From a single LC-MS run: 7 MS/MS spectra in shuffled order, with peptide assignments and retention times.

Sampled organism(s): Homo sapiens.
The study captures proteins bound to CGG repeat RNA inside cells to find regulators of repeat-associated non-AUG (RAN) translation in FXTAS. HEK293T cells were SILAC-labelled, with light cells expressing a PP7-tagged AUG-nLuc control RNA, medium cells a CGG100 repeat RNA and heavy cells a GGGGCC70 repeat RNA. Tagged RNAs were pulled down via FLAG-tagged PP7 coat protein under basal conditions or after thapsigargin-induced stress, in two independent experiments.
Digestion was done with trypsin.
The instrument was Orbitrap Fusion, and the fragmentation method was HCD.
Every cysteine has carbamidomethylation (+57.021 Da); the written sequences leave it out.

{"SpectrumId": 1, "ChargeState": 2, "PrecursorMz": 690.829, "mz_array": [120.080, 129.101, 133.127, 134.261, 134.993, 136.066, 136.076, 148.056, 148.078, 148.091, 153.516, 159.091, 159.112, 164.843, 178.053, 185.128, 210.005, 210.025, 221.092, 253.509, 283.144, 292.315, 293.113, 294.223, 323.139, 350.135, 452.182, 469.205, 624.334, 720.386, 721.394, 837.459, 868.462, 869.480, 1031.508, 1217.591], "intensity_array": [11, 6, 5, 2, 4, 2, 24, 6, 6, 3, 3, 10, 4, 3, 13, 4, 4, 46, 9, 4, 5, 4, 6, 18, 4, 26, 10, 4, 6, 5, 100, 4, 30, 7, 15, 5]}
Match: YGEYFPGTGDLR[+6.0201]
Match confidence: 0.99
Fragment annotation: 120.080 is F immonium; 136.076 is Y immonium; 221.092 is b2; 293.113 is internal EY; 294.223 is y2; 350.135 is b3; 624.334 is y6; 721.394 is y7; 868.462 is y8; 1217.591 is y11
RT: 109.6 min

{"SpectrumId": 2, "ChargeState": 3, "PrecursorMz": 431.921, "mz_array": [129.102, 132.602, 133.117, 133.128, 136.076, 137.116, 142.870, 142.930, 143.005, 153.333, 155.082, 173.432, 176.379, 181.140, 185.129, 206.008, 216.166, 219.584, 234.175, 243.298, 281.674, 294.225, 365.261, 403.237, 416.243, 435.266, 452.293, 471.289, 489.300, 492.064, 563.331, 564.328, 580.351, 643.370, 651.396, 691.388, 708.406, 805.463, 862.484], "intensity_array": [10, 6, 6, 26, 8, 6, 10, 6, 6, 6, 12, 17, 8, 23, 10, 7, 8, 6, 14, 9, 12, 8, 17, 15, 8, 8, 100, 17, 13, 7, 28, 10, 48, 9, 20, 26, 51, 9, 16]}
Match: TK[+4.0251]TPGPGAQSALR[+6.0201]
Match confidence: 0.99
Fragment annotation: 155.082 is internal PG; 181.140 is y1; 185.129 is internal AL; 216.166 is b2-H2O; 234.175 is b2; 281.674 is y5-H2O^2; 294.225 is y2; 365.261 is y3; 403.237 is y8^2; 435.266 is y4-NH3; 452.293 is y4; 471.289 is b5-H2O; 489.300 is b5; 563.331 is y5-NH3; 580.351 is y5; 643.370 is b7; 651.396 is y6; 691.388 is y7-NH3; 708.406 is y7; 805.463 is y8; 862.484 is y9
RT: 51.1 min

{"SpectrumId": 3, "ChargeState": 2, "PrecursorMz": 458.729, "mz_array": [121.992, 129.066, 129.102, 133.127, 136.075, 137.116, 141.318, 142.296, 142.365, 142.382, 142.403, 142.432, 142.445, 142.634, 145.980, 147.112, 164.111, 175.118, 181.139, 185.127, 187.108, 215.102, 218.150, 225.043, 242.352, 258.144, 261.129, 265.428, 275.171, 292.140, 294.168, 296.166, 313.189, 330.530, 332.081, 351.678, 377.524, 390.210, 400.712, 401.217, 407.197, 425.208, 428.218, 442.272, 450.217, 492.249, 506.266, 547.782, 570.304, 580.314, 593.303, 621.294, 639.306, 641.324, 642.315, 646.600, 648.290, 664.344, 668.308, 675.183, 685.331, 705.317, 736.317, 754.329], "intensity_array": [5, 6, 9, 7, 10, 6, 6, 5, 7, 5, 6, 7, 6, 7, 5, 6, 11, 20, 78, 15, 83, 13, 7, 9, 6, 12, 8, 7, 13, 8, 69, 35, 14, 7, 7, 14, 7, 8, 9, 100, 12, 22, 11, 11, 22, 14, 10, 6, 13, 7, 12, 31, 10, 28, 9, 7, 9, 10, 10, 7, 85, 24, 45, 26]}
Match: DVDR[+6.0201]EDR[+6.0201]
Match confidence: 0.99
Fragment annotation: 164.111 is y1-NH3; 181.139 is y1; 187.108 is a2; 215.102 is b2; 294.168 is y4^2; 296.166 is y2; 351.678 is y5^2; 401.217 is y6^2; 407.197 is y3-H2O; 425.208 is y3; 450.217 is prec-NH3^2; 492.249 is b4; 506.266 is internal VDR[+6.0201]E; 570.304 is y4-NH3; 621.294 is b5; 685.331 is y5-NH3; 736.317 is b6
RT: 32.9 min

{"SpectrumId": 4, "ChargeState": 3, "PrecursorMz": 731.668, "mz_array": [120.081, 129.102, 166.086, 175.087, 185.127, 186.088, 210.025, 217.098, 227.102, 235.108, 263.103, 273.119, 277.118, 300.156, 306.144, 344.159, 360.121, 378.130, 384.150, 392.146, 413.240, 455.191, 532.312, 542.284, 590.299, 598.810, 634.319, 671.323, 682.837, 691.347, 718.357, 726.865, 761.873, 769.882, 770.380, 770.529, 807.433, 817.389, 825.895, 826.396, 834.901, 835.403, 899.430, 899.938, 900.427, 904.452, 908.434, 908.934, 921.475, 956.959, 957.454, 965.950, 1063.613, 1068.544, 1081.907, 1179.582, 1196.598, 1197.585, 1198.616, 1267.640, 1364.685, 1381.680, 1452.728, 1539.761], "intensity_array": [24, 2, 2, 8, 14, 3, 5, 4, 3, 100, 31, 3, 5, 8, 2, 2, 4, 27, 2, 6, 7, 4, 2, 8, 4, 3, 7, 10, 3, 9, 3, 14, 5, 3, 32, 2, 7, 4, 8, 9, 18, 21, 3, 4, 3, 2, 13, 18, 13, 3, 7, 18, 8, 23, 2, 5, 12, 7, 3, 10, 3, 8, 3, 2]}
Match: DFDFESANAQFNK[+8.0142]EEIDR[+10.0083]
Match confidence: 0.99
Fragment annotation: 120.081 is F immonium; 185.127 is y1; 186.088 is internal AN; 235.108 is a2; 263.103 is b2; 273.119 is internal SAN; 277.118 is internal FE; 300.156 is y2; 344.159 is internal SANA; 360.121 is b3-H2O; 378.130 is b3; 392.146 is internal DFE; 413.240 is y3; 542.284 is y4; 598.810 is y9^2; 634.319 is y10^2; 671.323 is y5; 682.837 is y11-NH3^2; 691.347 is y11^2; 718.357 is y12-NH3^2; 726.865 is y12^2; 761.873 is y13-NH3^2; 770.380 is y13^2; 807.433 is y6; 825.895 is y14-H2O^2; 826.396 is y14-NH3^2; 834.901 is y14^2; 835.403 is y14^2 iso1; 899.430 is y15-H2O^2; 899.938 is y15-H2O^2 iso1; 904.452 is y7-NH3; 908.434 is y15^2; 908.934 is y15^2 iso1; 921.475 is y7; 965.950 is y16^2; 1068.544 is y8; 1179.582 is y9-NH3; 1196.598 is y9; 1267.640 is y10; 1381.680 is y11; 1452.728 is y12; 1539.761 is y13
RT: 117.5 min

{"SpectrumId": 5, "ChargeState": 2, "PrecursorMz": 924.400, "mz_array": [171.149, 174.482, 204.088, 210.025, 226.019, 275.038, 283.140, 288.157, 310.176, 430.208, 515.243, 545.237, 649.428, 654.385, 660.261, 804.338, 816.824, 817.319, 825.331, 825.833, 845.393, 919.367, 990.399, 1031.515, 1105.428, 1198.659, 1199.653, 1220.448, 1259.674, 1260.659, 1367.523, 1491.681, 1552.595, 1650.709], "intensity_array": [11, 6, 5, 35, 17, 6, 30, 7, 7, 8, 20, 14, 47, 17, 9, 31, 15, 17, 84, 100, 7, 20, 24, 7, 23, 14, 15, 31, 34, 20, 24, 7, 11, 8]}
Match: VVPGQFDDADSSDSENR[+10.0083]
Match confidence: 0.99
Fragment annotation: 171.149 is a2; 283.140 is internal PGQ; 430.208 is internal PGQF; 515.243 is y4; 545.237 is internal PGQFD; 660.261 is internal PGQFDD; 804.338 is y7; 816.824 is y15-NH3^2; 817.319 is y15-NH3^2 iso1; 825.331 is y15^2; 825.833 is y15^2 iso1; 919.367 is y8; 990.399 is y9; 1105.428 is y10; 1220.448 is y11; 1367.523 is y12; 1552.595 is y14
RT: 78.6 min

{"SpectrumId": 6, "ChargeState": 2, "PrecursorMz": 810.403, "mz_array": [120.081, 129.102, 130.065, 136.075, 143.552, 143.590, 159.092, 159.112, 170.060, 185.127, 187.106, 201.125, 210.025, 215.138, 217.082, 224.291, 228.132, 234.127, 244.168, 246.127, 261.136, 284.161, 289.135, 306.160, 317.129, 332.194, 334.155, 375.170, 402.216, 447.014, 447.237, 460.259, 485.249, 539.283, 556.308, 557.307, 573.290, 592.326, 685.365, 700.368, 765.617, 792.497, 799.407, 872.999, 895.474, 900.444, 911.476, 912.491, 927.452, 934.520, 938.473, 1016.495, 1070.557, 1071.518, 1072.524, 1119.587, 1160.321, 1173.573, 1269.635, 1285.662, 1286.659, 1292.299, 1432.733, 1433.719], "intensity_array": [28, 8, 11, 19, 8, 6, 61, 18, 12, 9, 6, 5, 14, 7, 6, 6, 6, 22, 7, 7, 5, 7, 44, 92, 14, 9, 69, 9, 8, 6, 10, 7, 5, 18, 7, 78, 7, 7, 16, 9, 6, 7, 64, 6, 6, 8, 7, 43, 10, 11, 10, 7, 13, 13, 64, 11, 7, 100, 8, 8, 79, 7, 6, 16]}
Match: WFLTCINQPQFR[+10.0083]
Match confidence: 0.99
Fragment annotation: 120.081 is F immonium; 159.092 is W immonium; 185.127 is y1; 215.138 is internal LT; 228.132 is internal IN; 306.160 is a2; 332.194 is y2; 334.155 is b2; 375.170 is internal LTC; 447.237 is b3; 460.259 is y3; 557.307 is y4; 685.365 is y5; 799.407 is y6; 895.474 is y7-NH3; 912.491 is y7; 1072.524 is y8; 1173.573 is y9; 1269.635 is y10-NH3; 1286.659 is y10; 1433.719 is y11
RT: 141.8 min

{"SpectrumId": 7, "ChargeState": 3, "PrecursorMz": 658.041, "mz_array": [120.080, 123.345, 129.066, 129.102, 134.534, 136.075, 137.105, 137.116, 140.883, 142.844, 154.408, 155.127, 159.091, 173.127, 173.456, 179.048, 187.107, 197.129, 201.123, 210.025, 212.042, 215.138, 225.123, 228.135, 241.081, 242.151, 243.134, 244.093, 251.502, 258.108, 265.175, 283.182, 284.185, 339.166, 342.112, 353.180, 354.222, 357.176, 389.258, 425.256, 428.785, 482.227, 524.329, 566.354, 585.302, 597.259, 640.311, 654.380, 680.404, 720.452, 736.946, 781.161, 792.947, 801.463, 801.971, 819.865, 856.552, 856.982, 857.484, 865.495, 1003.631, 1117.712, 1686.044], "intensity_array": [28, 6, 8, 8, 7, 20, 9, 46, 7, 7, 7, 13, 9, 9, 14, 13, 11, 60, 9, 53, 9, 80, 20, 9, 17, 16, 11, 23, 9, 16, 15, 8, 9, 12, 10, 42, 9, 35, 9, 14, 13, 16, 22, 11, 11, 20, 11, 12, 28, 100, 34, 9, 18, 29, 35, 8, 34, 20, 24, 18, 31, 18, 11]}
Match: ELQELNELFK[+8.0142]PVVAAQK[+8.0142]
Match confidence: 0.99
Fragment annotation: 120.080 is F immonium; 137.116 is y1-H2O; 155.127 is y1; 197.129 is internal PV; 215.138 is a2; 225.123 is b2-H2O; 228.135 is internal LN; 242.151 is internal LQ; 243.134 is b2; 244.093 is internal NE; 258.108 is internal QE; 265.175 is y2-H2O; 283.182 is y2; 284.185 is internal FK[+8.0142]; 339.166 is internal ELN-H2O; 353.180 is b3-H2O; 354.222 is y3; 357.176 is internal ELN; 425.256 is y4; 428.785 is y8^2; 482.227 is b4-H2O; 524.329 is y5; 680.404 is y12^2; 720.452 is y7; 736.946 is y13^2; 792.947 is y14-NH3^2; 801.463 is y14^2; 801.971 is y14^2 iso1; 856.552 is y8; 856.982 is y15-NH3^2; 857.484 is y15-NH3^2 iso1; 865.495 is y15^2; 1003.631 is y9
RT: 135.2 min